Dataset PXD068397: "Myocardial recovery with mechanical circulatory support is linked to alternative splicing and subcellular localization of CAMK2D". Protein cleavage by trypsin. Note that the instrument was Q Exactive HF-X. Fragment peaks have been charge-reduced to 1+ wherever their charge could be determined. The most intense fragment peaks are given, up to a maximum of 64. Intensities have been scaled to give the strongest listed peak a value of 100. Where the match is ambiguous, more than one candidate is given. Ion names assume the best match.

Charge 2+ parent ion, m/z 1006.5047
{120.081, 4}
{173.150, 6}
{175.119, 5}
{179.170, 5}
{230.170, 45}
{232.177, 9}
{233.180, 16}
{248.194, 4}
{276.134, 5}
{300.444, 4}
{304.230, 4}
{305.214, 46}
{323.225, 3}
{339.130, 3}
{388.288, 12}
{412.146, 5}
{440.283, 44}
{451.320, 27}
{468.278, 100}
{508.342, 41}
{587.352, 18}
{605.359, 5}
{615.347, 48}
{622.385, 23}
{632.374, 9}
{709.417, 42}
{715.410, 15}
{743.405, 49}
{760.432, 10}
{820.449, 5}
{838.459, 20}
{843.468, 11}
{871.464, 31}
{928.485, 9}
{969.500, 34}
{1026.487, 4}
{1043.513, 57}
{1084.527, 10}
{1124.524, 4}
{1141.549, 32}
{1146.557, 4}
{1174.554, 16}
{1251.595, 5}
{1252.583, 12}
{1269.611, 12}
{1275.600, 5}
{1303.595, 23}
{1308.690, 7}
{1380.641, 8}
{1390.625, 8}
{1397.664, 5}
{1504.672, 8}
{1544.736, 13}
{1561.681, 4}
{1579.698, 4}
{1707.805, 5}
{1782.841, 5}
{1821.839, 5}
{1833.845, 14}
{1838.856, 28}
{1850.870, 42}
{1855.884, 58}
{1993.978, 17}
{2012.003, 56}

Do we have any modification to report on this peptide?
Yes, namely a TMTpro tag on the N-terminus and a TMTpro tag on K12.

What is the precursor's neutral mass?
Evaluating 2 × (m/z − 1.00728) gives 2010.995 Da.

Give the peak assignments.
  451.32 y1
  508.34 y2
  622.39 y3
  709.42 y4
  838.46 y5
  969.50 y6
  1084.53 y7
  1141.55 y8
  1269.61 y9
  1397.66 y10
  1544.74 y11
  468.28 b1
  615.35 b2
  743.41 b3
  871.46 b4
  928.49 b5
  1043.51 b6
  1174.55 b7
  1303.60 b8
  1390.63 b9
  1504.67 b10
  1561.68 b11
  605.36 y3-NH3
  820.45 y5-H2O
  1124.52 y8-NH3
  1251.60 y9-H2O
  1252.58 y9-NH3
  1380.64 y10-NH3
  1026.49 b6-NH3
  440.28 a1
  587.35 a2
  715.41 a3
  843.47 a4
  1146.56 a7
  1275.60 a8
  2012.00 precursor
  276.13 internal-FQ
  120.08 imm F
  305.21 tag ion

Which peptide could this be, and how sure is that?
(+304.21)-YFQQGDMESNGK(+304.21) - confident